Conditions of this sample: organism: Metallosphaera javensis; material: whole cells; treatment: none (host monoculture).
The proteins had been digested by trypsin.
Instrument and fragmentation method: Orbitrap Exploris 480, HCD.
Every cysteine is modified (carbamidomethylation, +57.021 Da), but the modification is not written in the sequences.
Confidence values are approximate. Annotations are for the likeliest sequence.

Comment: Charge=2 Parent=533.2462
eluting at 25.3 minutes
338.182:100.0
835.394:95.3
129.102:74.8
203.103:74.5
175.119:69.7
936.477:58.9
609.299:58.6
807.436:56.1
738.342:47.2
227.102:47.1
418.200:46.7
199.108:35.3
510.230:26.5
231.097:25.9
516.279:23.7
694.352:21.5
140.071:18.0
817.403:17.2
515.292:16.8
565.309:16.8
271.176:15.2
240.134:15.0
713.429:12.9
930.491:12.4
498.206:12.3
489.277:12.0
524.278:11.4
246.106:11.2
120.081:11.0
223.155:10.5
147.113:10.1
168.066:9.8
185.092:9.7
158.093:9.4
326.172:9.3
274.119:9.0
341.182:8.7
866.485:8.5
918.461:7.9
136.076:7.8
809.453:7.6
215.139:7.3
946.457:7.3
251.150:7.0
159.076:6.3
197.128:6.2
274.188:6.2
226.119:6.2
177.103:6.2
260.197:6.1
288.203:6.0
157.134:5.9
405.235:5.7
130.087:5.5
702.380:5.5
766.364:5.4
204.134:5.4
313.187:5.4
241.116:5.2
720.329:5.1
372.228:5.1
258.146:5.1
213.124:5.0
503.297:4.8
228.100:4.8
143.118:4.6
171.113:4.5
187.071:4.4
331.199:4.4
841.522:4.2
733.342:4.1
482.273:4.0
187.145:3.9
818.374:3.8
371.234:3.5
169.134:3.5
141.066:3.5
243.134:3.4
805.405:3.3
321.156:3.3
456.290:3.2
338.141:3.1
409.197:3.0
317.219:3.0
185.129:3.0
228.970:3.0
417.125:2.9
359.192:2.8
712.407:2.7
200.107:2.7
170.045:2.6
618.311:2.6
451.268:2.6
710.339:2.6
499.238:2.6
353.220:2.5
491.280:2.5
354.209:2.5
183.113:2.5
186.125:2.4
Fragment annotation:
175.119 → y1 +R
338.182 → y2 +Y
510.230 → y4 +GD
609.299 → y5 +V
738.342 → y6 +E
835.394 → y7 +P
418.200 → y7(2+)
231.097 → b2 +TE
158.093 → y1-NH3
321.156 → y2-NH3
720.329 → y6-H2O
818.374 → y7-NH3
409.197 → y7-H2O(2+)
203.103 → a2
199.108 → int EP-CO
227.102 → int EP
326.172 → int PEV
136.076 → imm(Y)
First choice: TEPEVGDYR 0.99
Mods: none
Formula: C45H68N12O18
Error: +0.4 ppm
Matched intensity: 48%
Bond coverage: 6 of 8
Neutral mass: 1064.478 Da
Residues the ladder does not order: T1-E2, G6-D7